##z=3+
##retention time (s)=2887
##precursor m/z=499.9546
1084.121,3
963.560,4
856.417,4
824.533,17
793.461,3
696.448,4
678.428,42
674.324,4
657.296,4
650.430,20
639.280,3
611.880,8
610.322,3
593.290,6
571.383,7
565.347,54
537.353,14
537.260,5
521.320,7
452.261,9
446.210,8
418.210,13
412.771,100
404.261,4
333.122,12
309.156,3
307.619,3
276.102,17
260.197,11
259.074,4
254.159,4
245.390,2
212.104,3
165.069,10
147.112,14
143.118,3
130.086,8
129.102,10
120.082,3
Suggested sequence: M(ox)QGILDPRPTIIK
Est. probability: 99%
Modified residues: oxidation on M1; Elemental formula: C66H116N18O19S; Theoretical neutral mass: 1496.8385 Da; Explained intensity: 79%; Cleavages seen: 7 of 12; Source protein: Gephyrin (Gphn, Q03555); Measured neutral mass: 1496.842 Da
What each peak is: 147.112 y1 | 260.197 y2 | 571.383 y5 | 824.533 y7 | 412.771 y7++ | 611.880 y11++ | 276.102 b2 | 333.122 b3 | 446.210 b4 | 674.324 b6 | 129.102 y1-H2O | 130.086 y1-NH3 | 404.261 y7-NH3++ | 212.104 b2-CH4SO | 259.074 b2-NH3 | 610.322 b6-CH4SO | 657.296 b6-NH3 | 418.210 a4 | 254.159 int(PR) | 452.261 int(PRPT) | 565.347 int(PRPTI) | 678.428 int(PRPTII)

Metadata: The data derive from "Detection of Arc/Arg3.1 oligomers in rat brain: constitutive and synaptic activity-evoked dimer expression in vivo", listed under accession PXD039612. Organism: Rattus norvegicus. Proteins were proteolysed with trypsin. Fragmentation was carried out by HCD, with Orbitrap Exploris 480 as the instrument.